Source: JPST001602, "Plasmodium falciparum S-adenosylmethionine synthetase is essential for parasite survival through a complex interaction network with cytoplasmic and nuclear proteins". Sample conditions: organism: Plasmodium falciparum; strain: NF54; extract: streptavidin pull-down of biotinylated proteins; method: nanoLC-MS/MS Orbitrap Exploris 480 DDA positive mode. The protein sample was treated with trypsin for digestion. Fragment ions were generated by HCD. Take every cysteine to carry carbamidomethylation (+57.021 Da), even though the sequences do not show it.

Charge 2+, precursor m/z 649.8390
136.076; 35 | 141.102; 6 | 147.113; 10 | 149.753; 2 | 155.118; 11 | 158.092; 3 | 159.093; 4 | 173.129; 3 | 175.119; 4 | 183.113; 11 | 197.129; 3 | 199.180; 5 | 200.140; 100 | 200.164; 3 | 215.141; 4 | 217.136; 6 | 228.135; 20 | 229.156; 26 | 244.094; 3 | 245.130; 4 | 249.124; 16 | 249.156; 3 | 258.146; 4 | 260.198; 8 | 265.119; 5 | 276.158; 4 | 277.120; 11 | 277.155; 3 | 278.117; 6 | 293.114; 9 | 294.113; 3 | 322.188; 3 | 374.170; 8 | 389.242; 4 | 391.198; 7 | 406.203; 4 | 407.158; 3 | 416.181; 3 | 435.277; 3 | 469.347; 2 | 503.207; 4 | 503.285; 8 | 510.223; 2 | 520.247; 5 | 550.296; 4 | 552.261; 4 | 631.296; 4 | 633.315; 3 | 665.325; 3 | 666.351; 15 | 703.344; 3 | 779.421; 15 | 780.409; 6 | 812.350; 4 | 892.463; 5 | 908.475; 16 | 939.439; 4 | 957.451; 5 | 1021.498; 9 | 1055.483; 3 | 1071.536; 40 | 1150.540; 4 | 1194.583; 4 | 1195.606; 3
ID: NIYEIYNELK
Confidence: high
Close rivals: -
Calculated monoisotopic mass: 1297.6554 Da | Explained intensity: 60% | Bond coverage: 8 of 9 | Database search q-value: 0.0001 | Precursor neutral mass: 1297.663 Da
Peak annotations:
136.076; 35 = immonium Y | 141.102; 6 = ? | 147.113; 10 = y1 | 149.753; 2 = ? | 155.118; 11 = ? | 158.092; 3 = ? | 159.093; 4 = ? | 173.129; 3 = ? | 175.119; 4 = ? | 183.113; 11 = ? | 197.129; 3 = ? | 199.180; 5 = ? | 200.140; 100 = a2 | 200.164; 3 = ? | 215.141; 4 = ? | 217.136; 6 = ? | 228.135; 20 = b2 | 229.156; 26 = ? | 244.094; 3 = internal NE | 245.130; 4 = ? | 249.124; 16 = ? | 249.156; 3 = ? | 258.146; 4 = ? | 260.198; 8 = y2 | 265.119; 5 = internal YE-CO | 276.158; 4 = ? | 277.120; 11 = ? | 277.155; 3 = internal IY | 278.117; 6 = internal YN | 293.114; 9 = internal YE | 294.113; 3 = ? | 322.188; 3 = ? | 374.170; 8 = b3-NH3 | 389.242; 4 = y3 | 391.198; 7 = b3 | 406.203; 4 = ? | 407.158; 3 = internal YNE | 416.181; 3 = ? | 435.277; 3 = ? | 469.347; 2 = ? | 503.207; 4 = b4-NH3 | 503.285; 8 = y4 | 510.223; 2 = ? | 520.247; 5 = b4 | 550.296; 4 = ? | 552.261; 4 = ? | 631.296; 4 = ? | 633.315; 3 = ? | 665.325; 3 = ? | 666.351; 15 = y5 | 703.344; 3 = ? | 779.421; 15 = y6 | 780.409; 6 = ? | 812.350; 4 = ? | 892.463; 5 = ? | 908.475; 16 = y7 | 939.439; 4 = ? | 957.451; 5 = ? | 1021.498; 9 = ? | 1055.483; 3 = ? | 1071.536; 40 = y8 | 1150.540; 4 = ? | 1194.583; 4 = ? | 1195.606; 3 = ?